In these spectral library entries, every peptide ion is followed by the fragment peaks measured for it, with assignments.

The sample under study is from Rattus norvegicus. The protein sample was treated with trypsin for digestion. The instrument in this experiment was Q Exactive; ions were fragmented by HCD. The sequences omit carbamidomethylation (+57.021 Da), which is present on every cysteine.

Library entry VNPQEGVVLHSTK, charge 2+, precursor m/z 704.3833
226.118 [100] <PQ internal> | 969.533 [75] <y9> | 1194.634 [60] <y11> | 214.120 [50] <b2> | 212.683 [42] | 840.500 [41] <y8> | 355.160 [39] <PQE internal> | 300.815 [35] | 585.336 [31] <y5> | 472.249 [30] <y4>
684.402 [25] <y6> | 147.112 [25] <y1> | 1097.587 [24] <y10> | 273.762 [22] | 175.119 [22] | 335.193 [22] <y3> | 300.779 [21] | 723.649 [18] | 169.098 [18] | 273.295 [17]
170.876 [16]
How sure: 0.99

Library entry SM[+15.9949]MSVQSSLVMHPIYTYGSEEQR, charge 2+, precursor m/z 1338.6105
1342.626 [100] <y11> | 1479.687 [37] <y12> | 300.804 [29] | 1610.717 [25] <y13> | 1306.599 [17] <a12> | 1709.799 [17] <y14> | 1132.486 [16] <y9> | 303.177 [15] <y2> | 1710.778 [14] | 1334.584 [14] <b12>
1270.607 [14] | 705.312 [12] <y6> | 1910.870 [12] | 969.419 [11] <y8> | 868.382 [9] <y7> | 233.131 [9] | 366.113 [9] <b3> | 175.119 [8] <y1> | 1909.850 [8] | 949.396 [8] <b9-H2O>
235.075 [8] <b2> | 148.722 [7] | 219.506 [7] | 219.032 [7] | 202.051 [7] | 219.066 [6]
How sure: 0.85
Not ruled out: SMM[+15.9949]SVQSSLVMHPIYTYGSEEQR (0.10)

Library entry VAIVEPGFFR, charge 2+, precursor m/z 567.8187
623.328 [100] <y5> | 171.113 [60] <b2> | 763.471 [57] | 851.439 [54] <y7> | 143.118 [53] <a2> | 752.375 [37] <y6> | 175.119 [33] <y1> | 284.196 [30] <b3> | 185.165 [27] | 579.287 [27]
345.178 [26] | 466.205 [26] | 964.516 [22] <y8> | 792.395 [22] | 499.299 [21] | 731.405 [19] | 260.087 [19] | 374.239 [19] | 147.112 [19] | 678.354 [19]
213.159 [18] | 327.166 [18] | 487.323 [18] | 199.180 [17] | 600.406 [17] | 341.218 [16] | 630.355 [15] | 694.353 [15] | 253.093 [14] | 201.124 [14]
227.175 [14] | 559.319 [13] | 277.156 [13] | 228.134 [13] | 294.181 [13] | 795.404 [13] | 157.133 [12] | 606.299 [12] <y5-NH3> | 249.159 [11] | 185.128 [11]
159.092 [11] | 242.150 [11] | 197.128 [10] | 203.066 [10] | 229.119 [10] | 1035.550 [10] <y9> | 409.188 [10] | 239.177 [10] | 244.166 [10] | 200.139 [10]
215.139 [10] | 288.203 [10] | 260.197 [9] | 734.356 [9] <y6-H2O> | 355.160 [8] | 504.280 [8] | 526.272 [8] <y4> | 300.809 [8] | 454.303 [7] | 1004.485 [7]
458.273 [7] | 522.269 [7] | 233.166 [7] | 631.366 [7]
How sure: 0.99

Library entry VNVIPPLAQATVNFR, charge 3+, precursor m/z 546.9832
214.119 [100] <b2> | 313.187 [66] <b3> | 707.379 [43] <y6> | 636.345 [43] <y5> | 183.149 [29] <IP-CO internal> | 185.164 [21] | 906.466 [20] <y8> | 300.808 [20] | 835.437 [20] <y7> | 535.296 [18] <y4>
283.142 [17] | 436.228 [17] <y3> | 507.291 [15] <PPLAQ internal> | 175.120 [15] <y1> | 147.112 [15] | 169.097 [15] | 607.333 [15] <y11 2+> | 308.197 [13] <IPP internal> | 880.437 [12] | 426.270 [12] <b4>
200.104 [11] <AQ internal> | 187.144 [11] | 620.372 [11] <b6> | 379.236 [11] | 907.497 [10] | 733.464 [10] <b7> | 211.144 [9] <IP internal> | 523.318 [9] <b5> | 204.135 [9] | 410.237 [9] <PLAQ internal>
644.366 [9] | 186.124 [9] <a2> | 573.329 [9] | 268.166 [8] | 245.514 [8] | 197.093 [8] <b2-NH3> | 170.492 [8] | 173.128 [7] | 141.101 [6]
How sure: 0.99